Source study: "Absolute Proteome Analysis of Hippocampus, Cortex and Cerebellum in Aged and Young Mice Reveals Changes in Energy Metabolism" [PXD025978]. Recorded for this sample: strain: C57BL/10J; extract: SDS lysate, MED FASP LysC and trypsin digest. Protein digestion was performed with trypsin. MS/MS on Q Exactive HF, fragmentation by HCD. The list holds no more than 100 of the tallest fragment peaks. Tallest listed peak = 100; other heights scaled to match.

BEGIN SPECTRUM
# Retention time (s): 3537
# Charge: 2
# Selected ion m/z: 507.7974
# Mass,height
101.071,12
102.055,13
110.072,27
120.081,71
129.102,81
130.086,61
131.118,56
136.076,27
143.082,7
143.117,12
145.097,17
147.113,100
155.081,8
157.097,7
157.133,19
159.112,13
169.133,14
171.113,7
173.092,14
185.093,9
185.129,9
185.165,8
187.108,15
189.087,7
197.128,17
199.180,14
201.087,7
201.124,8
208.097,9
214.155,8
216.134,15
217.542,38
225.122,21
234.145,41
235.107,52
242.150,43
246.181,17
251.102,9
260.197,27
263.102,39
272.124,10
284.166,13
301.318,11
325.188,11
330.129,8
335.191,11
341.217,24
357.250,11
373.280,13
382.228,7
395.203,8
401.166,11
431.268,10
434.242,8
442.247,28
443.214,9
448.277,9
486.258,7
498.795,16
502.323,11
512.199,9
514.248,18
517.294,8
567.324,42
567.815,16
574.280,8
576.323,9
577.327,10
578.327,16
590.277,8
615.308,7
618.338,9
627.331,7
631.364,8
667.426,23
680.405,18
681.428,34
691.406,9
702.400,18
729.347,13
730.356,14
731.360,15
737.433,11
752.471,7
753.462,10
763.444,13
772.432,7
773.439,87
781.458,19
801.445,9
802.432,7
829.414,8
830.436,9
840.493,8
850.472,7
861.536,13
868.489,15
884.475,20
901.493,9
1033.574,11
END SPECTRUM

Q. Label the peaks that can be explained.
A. y1 147.11, y2 260.20, y3 373.28, y4 502.32, y5 631.36, y6 702.40, y7 773.44, y8 901.49, b2 242.15, y1-H2O 129.10, y1-NH3 130.09, y8-NH3 884.48, y8-H2O^2 442.25, b2-NH3 225.12, b8-H2O 850.47, a2 214.16, parent-H2O^2 498.80, internal AAE 272.12, internal AEE 330.13, internal AAEE 401.17, internal AEEL 443.21, Imm-Q 101.07, Imm-E 102.06

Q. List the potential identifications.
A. LQAAEELLK - firm